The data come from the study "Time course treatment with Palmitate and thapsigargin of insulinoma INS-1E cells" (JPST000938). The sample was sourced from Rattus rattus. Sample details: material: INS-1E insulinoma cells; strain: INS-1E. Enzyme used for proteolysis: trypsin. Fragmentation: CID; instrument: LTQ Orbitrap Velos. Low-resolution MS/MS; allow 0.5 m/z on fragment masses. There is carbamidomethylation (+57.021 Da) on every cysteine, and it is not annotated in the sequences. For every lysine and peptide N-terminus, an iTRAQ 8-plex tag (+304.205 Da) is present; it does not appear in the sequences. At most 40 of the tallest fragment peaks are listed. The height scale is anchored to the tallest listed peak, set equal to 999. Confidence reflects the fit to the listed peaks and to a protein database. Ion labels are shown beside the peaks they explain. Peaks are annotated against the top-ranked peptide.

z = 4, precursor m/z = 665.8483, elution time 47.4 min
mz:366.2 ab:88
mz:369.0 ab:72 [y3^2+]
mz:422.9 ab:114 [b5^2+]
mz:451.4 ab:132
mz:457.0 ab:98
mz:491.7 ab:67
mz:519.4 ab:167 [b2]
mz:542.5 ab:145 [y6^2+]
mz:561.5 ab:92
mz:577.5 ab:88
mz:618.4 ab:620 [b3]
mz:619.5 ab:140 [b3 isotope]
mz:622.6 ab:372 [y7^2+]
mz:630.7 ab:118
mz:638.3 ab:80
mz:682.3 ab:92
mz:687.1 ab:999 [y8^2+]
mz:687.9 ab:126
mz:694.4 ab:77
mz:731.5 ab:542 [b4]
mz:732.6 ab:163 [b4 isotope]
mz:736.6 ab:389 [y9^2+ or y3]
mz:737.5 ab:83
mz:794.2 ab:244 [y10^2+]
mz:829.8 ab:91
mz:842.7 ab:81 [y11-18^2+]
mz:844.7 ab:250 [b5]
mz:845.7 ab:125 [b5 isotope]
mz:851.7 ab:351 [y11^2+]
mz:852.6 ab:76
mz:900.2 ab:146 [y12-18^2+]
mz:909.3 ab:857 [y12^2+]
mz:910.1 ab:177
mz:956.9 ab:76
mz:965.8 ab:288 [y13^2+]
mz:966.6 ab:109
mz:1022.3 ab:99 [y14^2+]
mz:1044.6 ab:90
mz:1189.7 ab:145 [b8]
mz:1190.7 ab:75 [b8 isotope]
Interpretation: DVVLIDDDVECTM(ox)VEKR
Match confidence: 0.99
Modified residues: oxidation on M13
Formula: C98[13C]14H190N28[15N]2O39S2
Share of listed intensity explained: 78%
Bond coverage: 11 of 16
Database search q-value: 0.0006
Source protein: Protein kinase C delta type (Prkcd, P09215)
Neutral mass: 2659.364 Da